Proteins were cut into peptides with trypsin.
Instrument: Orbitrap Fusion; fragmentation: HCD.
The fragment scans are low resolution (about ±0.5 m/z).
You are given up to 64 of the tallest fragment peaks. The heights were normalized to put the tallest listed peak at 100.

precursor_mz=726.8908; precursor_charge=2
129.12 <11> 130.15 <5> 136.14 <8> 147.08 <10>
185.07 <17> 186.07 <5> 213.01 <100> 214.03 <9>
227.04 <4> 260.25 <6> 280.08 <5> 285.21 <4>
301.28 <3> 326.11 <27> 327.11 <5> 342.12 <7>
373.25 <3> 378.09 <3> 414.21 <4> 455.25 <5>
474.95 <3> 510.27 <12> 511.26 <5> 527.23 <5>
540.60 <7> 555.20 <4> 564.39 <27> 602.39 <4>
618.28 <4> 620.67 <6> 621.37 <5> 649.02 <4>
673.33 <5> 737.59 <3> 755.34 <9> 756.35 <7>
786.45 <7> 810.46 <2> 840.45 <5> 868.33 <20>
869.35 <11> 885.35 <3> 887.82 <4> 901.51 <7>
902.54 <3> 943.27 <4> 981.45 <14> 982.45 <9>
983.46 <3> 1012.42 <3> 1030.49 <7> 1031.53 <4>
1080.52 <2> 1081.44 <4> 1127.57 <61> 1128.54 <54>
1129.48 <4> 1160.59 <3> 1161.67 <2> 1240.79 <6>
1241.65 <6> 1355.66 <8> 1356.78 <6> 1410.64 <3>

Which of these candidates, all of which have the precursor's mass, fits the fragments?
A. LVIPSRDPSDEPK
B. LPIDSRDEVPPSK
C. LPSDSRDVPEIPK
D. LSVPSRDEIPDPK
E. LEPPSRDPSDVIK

Answer: A, LVIPSRDPSDEPK.

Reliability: very high, 98%
Fragment ions: 129.12 -> y1-H2O+, 147.08 -> y1+, 185.07 -> a2+, 213.01 -> b2+, 227.04 -> y2-NH3+, 326.11 -> b3+, 373.25 -> y3+, 510.27 -> b5+, 511.26 -> b5+ isotope, 564.39 -> y10++, 943.27 -> y8+, 1012.42 -> y9-H2O+, 1030.49 -> y9+, 1031.53 -> y9+ isotope, 1080.52 -> b10+, 1127.57 -> y10+, 1128.54 -> y10+ isotope